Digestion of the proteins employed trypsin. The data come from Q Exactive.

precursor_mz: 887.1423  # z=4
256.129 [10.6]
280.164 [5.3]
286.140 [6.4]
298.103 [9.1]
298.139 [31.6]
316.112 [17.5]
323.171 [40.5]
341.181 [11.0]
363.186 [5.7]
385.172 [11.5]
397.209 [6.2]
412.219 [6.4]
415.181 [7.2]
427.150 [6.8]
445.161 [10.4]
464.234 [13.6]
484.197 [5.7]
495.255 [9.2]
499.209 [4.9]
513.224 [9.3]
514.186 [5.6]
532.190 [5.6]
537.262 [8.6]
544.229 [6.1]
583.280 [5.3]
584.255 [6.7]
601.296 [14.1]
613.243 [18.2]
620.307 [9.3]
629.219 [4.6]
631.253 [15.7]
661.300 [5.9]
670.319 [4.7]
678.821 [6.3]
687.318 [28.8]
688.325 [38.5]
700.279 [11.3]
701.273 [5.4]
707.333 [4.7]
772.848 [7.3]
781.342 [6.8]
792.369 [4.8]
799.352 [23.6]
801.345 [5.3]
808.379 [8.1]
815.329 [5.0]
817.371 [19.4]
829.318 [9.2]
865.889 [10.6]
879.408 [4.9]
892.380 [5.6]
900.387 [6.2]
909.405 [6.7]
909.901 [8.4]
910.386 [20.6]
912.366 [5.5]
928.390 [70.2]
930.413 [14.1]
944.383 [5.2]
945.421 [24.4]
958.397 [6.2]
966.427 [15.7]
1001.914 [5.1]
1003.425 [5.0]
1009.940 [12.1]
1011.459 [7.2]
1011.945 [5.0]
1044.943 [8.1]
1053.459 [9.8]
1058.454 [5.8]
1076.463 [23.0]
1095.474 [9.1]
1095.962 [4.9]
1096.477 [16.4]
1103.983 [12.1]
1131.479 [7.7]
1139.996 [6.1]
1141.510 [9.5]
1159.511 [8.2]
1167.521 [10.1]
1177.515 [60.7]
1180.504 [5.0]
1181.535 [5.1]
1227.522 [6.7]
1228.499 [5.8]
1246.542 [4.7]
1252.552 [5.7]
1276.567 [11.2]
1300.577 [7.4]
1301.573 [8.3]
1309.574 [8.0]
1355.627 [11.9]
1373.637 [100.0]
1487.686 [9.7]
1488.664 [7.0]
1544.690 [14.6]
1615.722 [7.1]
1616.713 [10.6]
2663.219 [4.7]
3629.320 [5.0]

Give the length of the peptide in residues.
Residues: 35.

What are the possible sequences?
VEGEESPAEPAATATSSNSDAGNPVTMQESHTESK
P(correct): 0.99
Other contenders: none found

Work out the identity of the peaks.
- SPA internal, 256.129
- b3+, 286.140
- EGE-H2O internal, 298.103
- PAE internal, 298.139
- EGE internal, 316.112
- PAAT internal, 341.181
- y3+, 363.186
- ESPA internal, 385.172
- NPVT internal, 412.219
- b4+, 415.181
- y4+, 464.234
- b5+, 544.229
- y5-H2O+, 583.280
- y5+, 601.296
- b6-H2O+, 613.243
- b6+, 631.253
- y6-H2O+, 670.319
- y12-NH3++, 678.821
- y12++, 687.318
- y6+, 688.325
- y14++, 772.848
- b8-H2O+, 781.342
- b8+, 799.352
- y15++, 808.379
- y7+, 817.371
- y16++, 865.889
- y17-H2O++, 900.387
- y17++, 909.405
- y17++ iso1, 909.901
- b9-H2O+, 910.386
- b9+, 928.390
- y8+, 945.421
- y18++, 966.427
- y19++, 1009.940
- y20-NH3++, 1044.943
- y20++, 1053.459
- y9-H2O+, 1058.454
- y9+, 1076.463
- y21-NH3++, 1095.474
- b11+, 1096.477
- y21++, 1103.983
- y10-H2O+, 1159.511
- b12+, 1167.521
- y10+, 1177.515
- y25-NH3++, 1252.552
- y11+, 1276.567
- y26-H2O++, 1300.577
- y26++, 1309.574
- y12-H2O+, 1355.627
- y12+, 1373.637
- y13+, 1487.686
- y14+, 1544.690
- y15+, 1615.722
- y15+ iso1, 1616.713

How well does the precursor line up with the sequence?
With a calculated m/z of 887.1419, the error comes to +0.5 ppm.

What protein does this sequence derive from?
Protein phosphatase 1B (PPM1B, A0A8C0N3R5), residues 423 to 457.